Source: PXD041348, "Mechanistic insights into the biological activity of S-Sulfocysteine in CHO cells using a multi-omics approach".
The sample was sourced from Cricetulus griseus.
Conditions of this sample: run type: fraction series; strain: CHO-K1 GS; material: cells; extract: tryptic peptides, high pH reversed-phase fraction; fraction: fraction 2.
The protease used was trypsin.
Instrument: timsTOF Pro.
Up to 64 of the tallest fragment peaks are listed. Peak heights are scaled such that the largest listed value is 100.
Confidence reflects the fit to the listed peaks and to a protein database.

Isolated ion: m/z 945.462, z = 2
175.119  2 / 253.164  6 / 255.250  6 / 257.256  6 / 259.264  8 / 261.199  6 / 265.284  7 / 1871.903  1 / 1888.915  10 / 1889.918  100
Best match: [TMTpro]-FGSDSSGSTESGAGAIR
Estimated probability: 0.60
Measured neutral mass: 1888.909 Da
Peaks accounted for: y1+ at 175.119; precursor+ at 1889.918